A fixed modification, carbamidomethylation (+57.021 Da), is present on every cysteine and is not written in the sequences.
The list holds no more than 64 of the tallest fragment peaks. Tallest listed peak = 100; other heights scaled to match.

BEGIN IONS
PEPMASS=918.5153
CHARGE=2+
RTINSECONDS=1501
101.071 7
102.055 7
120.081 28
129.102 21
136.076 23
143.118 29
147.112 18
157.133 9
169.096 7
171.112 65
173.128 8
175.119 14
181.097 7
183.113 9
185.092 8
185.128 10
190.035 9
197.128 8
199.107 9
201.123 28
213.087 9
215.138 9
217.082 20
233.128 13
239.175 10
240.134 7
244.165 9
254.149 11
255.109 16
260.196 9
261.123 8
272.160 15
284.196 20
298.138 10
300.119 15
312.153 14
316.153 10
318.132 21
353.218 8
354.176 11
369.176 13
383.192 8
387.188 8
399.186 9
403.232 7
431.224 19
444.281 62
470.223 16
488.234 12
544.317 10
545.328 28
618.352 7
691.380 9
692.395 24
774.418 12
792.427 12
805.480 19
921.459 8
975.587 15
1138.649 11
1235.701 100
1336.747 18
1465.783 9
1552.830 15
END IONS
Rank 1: VAISETPYGLLFTPSLK
Certainty: 0.90
Could also be: none
Mods: none; Elemental formula: C87H138N18O25; Calculated monoisotopic mass: 1835.0081 Da; Precursor mass error: +4.4 ppm; Explained intensity: 70%; Backbone bonds with an ion: 13 of 16; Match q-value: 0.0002; Order not shown by the fragments: V1-A2, G9-L10, P14-S15
Labelled peaks: Imm-E at 102.055 | Imm-F at 120.081 | y1-H2O at 129.102 | Imm-Y at 136.076 | a2 at 143.118 | y1 at 147.112 | internal AI-CO at 157.133 | b2 at 171.112 | internal IS-CO at 173.128 | internal TP-H2O at 181.097 | internal IS-H2O at 183.113 | internal PS at 185.092 | internal AI at 185.128 | internal TP at 199.107 | internal IS at 201.123 | internal SE at 217.082 | internal PY-CO at 233.128 | internal AIS-H2O at 254.149 | y2 at 260.196 | internal PY at 261.123 | internal AIS at 272.160 | b3 at 284.196 | b4-H2O at 353.218 | internal PYGL at 431.224 | y4 at 444.281 | y5 at 545.328 | y11²⁺ at 618.352 | internal PYGLLF at 691.380 | y6 at 692.395 | y7 at 805.480 | y9 at 975.587 | y10 at 1138.649 | y11 at 1235.701 | y12 at 1336.747 | y13 at 1465.783 | y14 at 1552.830

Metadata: Proteolysis: trypsin. For these measurements the instrument was Q Exactive HF and fragmentation was done by HCD.